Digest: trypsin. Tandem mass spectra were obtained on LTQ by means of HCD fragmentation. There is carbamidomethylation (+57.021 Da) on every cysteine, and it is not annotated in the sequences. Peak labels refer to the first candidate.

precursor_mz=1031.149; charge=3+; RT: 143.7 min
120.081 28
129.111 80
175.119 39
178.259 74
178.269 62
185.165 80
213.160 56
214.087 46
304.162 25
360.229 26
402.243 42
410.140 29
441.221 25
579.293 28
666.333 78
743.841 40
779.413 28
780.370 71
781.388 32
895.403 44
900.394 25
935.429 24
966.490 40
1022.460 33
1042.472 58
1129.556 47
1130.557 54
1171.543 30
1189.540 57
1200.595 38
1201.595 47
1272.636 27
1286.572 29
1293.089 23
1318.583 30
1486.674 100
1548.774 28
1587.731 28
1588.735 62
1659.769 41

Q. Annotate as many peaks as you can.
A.
175.12	y1 +R
304.16	y2 +E
441.22	y3 +H
666.33	y5 +PQ
780.37	y6 +N
895.40	y7 +D
1042.47	y8 +F
1189.54	y9 +F
1318.58	y10 +E
1486.67	y12 +PA
743.84	y12++
1022.46	y17++
1171.54	y20++ +GQI
1293.09	y22++ +DQ
213.16	b2 +VI
360.23	b3 +F
935.43	b8
1130.56	b10-NH3
1588.74	b14-NH3
185.17	a2
410.14	int FM[Oxidation]D
120.08	imm. F

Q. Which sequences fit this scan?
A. VIFM[Oxidation]DQGQIVEQNSPAEFFDNPQHER (high, 99%)

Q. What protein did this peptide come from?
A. General L-amino acid ABC transporter, ATP-binding protein (aapP, Q2K905), residues 222 to 247.

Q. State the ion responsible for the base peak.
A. m/z 1486.674, ion y12, the last 12 residues (PAEFFDNPQHER), charge 1+.